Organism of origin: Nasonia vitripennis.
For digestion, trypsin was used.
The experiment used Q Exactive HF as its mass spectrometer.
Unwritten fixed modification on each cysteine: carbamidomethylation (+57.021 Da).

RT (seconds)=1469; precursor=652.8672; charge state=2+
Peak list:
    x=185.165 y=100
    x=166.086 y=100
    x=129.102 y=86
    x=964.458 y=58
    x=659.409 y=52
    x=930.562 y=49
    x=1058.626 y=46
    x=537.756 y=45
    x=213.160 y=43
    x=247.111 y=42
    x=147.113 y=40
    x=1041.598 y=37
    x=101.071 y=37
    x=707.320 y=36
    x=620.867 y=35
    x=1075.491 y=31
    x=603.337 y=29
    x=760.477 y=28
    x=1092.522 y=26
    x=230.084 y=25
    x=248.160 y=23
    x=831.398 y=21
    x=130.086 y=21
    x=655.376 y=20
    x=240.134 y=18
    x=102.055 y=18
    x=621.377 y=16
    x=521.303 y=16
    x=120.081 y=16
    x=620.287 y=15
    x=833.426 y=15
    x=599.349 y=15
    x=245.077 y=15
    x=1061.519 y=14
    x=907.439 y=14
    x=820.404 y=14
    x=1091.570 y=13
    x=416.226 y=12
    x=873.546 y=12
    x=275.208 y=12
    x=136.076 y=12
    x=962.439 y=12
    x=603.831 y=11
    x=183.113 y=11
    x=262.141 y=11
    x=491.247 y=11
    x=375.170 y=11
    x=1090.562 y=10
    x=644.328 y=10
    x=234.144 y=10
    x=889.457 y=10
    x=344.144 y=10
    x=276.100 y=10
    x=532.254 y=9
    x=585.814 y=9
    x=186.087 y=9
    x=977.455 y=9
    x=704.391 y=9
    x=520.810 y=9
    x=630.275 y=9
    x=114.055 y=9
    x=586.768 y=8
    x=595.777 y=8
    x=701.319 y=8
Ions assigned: [(147.11, "y1 +K"), (275.21, "y2 +K"), (659.41, "y6"), (873.55, "y8 +LT"), (930.56, "y9 +G"), (1058.63, "y10 +Q"), (603.34, "y11++ +M[Oxidation]"), (247.11, "b2 +VM[Oxidation]"), (375.17, "b3 +Q"), (129.10, "y1-H2O"), (130.09, "y1-NH3"), (1041.60, "y10-NH3"), (520.81, "y10-H2O++"), (521.30, "y10-NH3++"), (183.11, "b2-CH4SO"), (620.87, "precursor-CH4SO++"), (101.07, "Imm-Q")]
Peptide call: VM[Oxidation]QGLTPSSLKK
Confidence: confident, 99%
Other candidates: none
Elemental formula: C56H101N15O18S; Precursor error: +2.2 ppm; Share of listed intensity explained: 36%; From protein: Uncharacterized protein (100113781, A0A7M6UW94); Taxon: Nasonia vitripennis; Order not fixed by the main ion series: L5-T6, P7-L10